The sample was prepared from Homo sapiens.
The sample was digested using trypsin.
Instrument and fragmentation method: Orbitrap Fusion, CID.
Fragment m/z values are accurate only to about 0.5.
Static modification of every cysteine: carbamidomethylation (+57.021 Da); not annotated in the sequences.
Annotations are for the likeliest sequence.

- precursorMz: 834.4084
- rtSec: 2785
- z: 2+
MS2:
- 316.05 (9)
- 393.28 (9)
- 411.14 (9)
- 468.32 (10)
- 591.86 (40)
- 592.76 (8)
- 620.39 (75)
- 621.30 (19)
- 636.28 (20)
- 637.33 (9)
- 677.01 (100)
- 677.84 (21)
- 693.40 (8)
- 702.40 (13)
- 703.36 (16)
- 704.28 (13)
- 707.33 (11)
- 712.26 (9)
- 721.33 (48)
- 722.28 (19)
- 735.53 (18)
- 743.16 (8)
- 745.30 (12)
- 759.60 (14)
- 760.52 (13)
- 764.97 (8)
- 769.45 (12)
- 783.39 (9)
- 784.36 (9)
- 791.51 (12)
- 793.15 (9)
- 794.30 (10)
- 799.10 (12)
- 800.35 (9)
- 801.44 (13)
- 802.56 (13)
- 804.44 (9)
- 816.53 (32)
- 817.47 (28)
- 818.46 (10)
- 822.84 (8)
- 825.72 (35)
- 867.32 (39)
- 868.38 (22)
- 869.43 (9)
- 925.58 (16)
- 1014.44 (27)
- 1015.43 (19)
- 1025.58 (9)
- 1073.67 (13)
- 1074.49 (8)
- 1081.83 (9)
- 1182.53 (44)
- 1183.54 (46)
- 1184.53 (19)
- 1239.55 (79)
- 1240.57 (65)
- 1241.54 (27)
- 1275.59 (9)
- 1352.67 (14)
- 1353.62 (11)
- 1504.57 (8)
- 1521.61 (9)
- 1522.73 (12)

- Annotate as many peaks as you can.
  393.28 -> y3, 707.33 -> y5, 867.32 -> y6, 1014.44 -> y7, 1182.53 -> y9, 591.86 -> y9(2+), 1239.55 -> y10, 620.39 -> y10(2+), 1352.67 -> y11, 677.01 -> y11(2+), 316.05 -> b2, 801.44 -> b7, 1275.59 -> b10, 1521.61 -> b12, 411.14 -> b3-18, 636.28 -> b6-18, 783.39 -> b7-18, 1504.57 -> b12-17, 825.72 -> p-18(2+), 637.33 -> b6-18 M+1, 868.38 -> y6 M+1, 1015.43 -> y7 M+1, 1240.57 -> y10 M+1, 1353.62 -> y11 M+1

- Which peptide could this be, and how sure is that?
  #1 EWIGPAFCQWFVK, probability 99%

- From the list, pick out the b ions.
  b2, b7, b10 and b12.

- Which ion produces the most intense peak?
  Ion: y11(2+). m/z: 677.01. Corresponds to the last 11 residues (IGPAFCQWFVK), charge 2+.

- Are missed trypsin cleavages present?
  Missed cleavages: none.